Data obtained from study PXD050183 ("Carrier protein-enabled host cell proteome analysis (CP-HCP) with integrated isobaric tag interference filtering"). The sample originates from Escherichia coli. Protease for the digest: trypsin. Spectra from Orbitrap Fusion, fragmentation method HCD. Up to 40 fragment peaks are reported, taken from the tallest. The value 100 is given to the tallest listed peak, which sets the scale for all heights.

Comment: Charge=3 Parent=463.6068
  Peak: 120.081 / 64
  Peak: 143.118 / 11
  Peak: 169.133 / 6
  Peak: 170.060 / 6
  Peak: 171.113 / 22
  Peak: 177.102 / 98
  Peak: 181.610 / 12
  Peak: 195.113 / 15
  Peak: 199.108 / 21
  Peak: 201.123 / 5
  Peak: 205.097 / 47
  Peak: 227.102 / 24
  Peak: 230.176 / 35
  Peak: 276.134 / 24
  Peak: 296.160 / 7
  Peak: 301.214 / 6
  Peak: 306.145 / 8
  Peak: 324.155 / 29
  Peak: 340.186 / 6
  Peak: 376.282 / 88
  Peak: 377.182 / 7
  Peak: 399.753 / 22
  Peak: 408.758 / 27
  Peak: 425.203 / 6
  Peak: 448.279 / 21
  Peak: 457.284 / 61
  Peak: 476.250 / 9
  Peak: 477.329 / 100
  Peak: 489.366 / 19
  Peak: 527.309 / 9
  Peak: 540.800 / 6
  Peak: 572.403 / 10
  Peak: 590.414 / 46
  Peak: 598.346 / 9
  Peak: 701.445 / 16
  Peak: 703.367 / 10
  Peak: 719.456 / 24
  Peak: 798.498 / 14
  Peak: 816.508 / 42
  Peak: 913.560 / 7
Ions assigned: 376.282 -> y1 | 477.329 -> y2 | 590.414 -> y3 | 719.456 -> y4 | 816.508 -> y5 | 408.758 -> y5^2 | 913.560 -> y6 | 457.284 -> y6^2 | 205.097 -> b2 | 276.134 -> b3 | 476.250 -> b5 | 572.403 -> y3-H2O | 701.445 -> y4-H2O | 798.498 -> y5-H2O | 399.753 -> y5-H2O^2 | 448.279 -> y6-H2O^2 | 177.102 -> a2 | 143.118 -> AV-CO internal | 171.113 -> AV internal | 195.113 -> PP internal | 199.108 -> TP internal | 201.123 -> VT internal | 227.102 -> PE internal | 296.160 -> TPP internal | 306.145 -> PPE-H2O internal | 324.155 -> PPE internal | 340.186 -> PEL internal | 425.203 -> TPPE internal | 120.081 -> immonium F
Shortlist:
1. GFAVTPPELTK(tmt) (99%)
Modified residues: a TMT 6/10/11-plex tag on K11 | Matched intensity: 87% | Cleavages seen: 8 of 10 | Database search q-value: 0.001 | Precursor neutral mass: 1387.799 Da